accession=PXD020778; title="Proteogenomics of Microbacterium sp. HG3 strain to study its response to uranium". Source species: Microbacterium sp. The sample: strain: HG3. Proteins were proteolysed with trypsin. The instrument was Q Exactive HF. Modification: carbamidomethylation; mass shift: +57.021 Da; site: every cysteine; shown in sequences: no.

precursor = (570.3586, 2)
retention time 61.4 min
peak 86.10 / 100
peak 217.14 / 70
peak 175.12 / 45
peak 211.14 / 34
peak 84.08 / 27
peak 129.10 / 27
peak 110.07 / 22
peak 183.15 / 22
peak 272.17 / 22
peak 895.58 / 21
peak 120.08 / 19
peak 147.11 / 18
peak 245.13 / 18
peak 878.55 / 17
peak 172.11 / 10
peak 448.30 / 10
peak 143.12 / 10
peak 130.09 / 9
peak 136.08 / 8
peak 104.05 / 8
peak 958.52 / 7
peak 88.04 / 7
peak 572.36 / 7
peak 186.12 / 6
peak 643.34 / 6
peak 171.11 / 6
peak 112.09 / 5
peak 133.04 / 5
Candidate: MIPLIGALRR (prob. 90%)
Mods: none; Chemical formula: C51H94N16O11S; Monoisotopic mass: 1138.7009 Da; Mass error: +1.6 ppm; Intensity explained: 63%; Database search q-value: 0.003; Precursor neutral mass: 1138.703 Da; Order not shown by the fragments: M1-I2, P3-I5, G6-R9
Fragment matches: 86.10 (Imm-L/I), 217.14 (a2+), 175.12 (y1+), 211.14 (int(IP)), 183.15 (int(IP-CO)), 895.58 (y8+), 245.13 (b2+), 448.30 (y8++), 143.12 (int(IG-CO)), 104.05 (Imm-M), 572.36 (y5+), 171.11 (int(IG)), 112.09 (Imm-R-NH3)